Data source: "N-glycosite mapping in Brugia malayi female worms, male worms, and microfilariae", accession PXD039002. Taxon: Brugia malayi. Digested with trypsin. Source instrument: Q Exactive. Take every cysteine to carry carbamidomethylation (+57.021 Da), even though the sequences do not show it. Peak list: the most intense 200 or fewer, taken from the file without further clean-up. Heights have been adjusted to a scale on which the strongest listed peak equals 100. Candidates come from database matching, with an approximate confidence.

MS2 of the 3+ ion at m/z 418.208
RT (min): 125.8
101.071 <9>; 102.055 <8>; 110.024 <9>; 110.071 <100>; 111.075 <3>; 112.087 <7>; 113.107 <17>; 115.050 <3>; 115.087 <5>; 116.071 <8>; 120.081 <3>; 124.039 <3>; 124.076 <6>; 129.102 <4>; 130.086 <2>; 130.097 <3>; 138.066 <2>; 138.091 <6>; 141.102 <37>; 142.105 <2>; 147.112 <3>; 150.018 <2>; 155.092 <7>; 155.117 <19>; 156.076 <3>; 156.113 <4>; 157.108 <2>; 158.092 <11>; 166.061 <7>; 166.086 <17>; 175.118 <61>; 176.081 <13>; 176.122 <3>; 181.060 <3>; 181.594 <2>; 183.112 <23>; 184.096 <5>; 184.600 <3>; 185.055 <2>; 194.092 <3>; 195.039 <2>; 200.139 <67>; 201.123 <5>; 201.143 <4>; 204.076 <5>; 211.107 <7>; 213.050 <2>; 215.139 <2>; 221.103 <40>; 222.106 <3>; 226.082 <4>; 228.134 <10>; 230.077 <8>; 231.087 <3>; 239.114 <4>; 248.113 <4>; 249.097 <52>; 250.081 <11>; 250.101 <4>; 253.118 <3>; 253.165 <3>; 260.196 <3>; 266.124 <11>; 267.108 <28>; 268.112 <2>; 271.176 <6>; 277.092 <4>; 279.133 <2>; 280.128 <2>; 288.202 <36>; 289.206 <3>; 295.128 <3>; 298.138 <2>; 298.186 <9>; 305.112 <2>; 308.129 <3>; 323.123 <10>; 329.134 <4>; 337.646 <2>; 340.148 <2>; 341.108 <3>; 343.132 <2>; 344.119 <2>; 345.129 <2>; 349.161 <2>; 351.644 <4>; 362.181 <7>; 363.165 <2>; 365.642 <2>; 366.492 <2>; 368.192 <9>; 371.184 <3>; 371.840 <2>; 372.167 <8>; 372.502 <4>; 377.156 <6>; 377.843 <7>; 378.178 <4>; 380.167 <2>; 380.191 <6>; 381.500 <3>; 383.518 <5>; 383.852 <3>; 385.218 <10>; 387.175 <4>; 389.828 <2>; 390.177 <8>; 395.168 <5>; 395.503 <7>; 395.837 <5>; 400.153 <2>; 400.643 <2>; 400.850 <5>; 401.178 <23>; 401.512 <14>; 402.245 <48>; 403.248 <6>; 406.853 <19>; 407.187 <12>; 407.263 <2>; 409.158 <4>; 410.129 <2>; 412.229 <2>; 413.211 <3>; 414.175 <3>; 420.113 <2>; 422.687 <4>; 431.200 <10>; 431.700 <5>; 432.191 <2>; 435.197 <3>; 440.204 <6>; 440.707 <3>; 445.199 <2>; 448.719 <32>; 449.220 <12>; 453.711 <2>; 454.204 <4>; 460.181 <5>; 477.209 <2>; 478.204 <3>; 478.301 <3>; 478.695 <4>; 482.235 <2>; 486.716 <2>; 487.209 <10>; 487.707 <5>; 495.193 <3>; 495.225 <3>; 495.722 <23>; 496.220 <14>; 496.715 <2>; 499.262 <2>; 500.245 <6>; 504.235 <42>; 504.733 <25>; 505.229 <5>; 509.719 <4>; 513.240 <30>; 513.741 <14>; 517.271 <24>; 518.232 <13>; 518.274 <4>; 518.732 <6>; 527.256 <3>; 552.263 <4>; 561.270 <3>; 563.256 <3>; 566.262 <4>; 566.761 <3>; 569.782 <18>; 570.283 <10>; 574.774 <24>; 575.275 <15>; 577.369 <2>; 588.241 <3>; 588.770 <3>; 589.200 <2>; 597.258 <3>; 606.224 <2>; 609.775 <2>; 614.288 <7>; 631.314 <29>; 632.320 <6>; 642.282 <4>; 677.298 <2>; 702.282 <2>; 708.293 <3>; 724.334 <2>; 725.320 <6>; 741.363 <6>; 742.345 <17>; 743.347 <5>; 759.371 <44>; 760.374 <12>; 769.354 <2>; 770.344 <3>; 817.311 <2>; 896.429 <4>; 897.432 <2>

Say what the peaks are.
101.07 (imm Q), 102.06 (imm E), 110.07 (imm H), 111.08 (imm H isotope), 112.09 (imm R-NH3), 157.11 (y1-H2O), 158.09 (y1-NH3), 175.12 (y1), 176.12 (y1 isotope), 200.14 (a2), 201.14 (a2 isotope), 211.11 (b2-NH3), 228.13 (b2), 230.08 (int(ND)), 239.11 (int(EH-CO)), 249.10 (int(EH-H2O)), 250.10 (int(EH-H2O) isotope), 266.12 (int(HQ)), 267.11 (int(EH)), 268.11 (int(EH) isotope), 271.18 (y2-NH3), 288.20 (y2), 289.21 (y2 isotope), 340.15 (b3-NH3), 344.12 (int(NDN)), 371.18 (y6-H2O²⁺), 377.16 (int(EHQ-H2O)), 380.17 (int(HQN)), 380.19 (y6²⁺), 385.22 (y3-NH3), 395.17 (int(EHQ)), 402.25 (y3), 403.25 (y3 isotope), 440.20 (y7-NH3²⁺), 440.71 (y7-NH3²⁺ isotope), 448.72 (y7²⁺), 449.22 (y7²⁺ isotope), 477.21 (b4-NH3), 495.19 (int(HQND)), 499.26 (y4-H2O), 500.25 (y4-NH3), 504.24 (y8-H2O²⁺), 504.73 (y8-H2O²⁺ isotope), 505.23 (y8-H2O²⁺ 2nd isotope), 513.24 (y8²⁺), 513.74 (y8²⁺ isotope), 517.27 (y4), 518.27 (y4 isotope), 561.27 (y9-NH3²⁺), 569.78 (y9²⁺), 570.28 (y9²⁺ isotope), 614.29 (y5-NH3), 631.31 (y5), 632.32 (y5 isotope), 741.36 (y6-H2O), 742.35 (y6-NH3), 743.35 (y6-NH3 isotope), 759.37 (y6), 760.37 (y6 isotope), 896.43 (y7), 897.43 (y7 isotope)

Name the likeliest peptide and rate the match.
NLEHQNDNLR 0.99

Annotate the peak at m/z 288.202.
Assignment for m/z 288.202: y2, i.e. the last 2 residues (LR), charge 1+.